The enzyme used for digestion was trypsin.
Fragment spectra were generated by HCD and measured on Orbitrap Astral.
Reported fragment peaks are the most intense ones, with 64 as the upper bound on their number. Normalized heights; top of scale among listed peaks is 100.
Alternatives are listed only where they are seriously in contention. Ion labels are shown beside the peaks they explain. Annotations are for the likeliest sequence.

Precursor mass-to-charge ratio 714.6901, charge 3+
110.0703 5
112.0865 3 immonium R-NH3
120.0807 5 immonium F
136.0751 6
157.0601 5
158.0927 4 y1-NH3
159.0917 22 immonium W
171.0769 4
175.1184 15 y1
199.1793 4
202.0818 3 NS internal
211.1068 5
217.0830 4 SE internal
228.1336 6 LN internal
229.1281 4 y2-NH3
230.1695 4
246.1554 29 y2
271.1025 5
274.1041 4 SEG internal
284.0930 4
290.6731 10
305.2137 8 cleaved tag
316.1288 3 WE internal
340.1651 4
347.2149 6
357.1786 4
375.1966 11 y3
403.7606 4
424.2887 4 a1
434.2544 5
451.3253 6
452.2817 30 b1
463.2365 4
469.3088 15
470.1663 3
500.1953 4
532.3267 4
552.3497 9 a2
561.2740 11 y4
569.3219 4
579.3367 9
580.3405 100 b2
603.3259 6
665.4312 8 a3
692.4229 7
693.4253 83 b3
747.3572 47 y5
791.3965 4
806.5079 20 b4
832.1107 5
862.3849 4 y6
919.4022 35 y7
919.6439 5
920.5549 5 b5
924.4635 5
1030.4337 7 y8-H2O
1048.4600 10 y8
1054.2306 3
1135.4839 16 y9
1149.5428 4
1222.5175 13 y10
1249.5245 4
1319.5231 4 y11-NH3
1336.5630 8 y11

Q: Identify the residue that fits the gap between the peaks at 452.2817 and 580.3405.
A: A difference of 128.0588 is observed; it matches glutamine (Q), residue mass 128.0586.

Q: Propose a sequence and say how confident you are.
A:
  (+304.21)-FQILNSSEGDWWEAR (prob. 99%)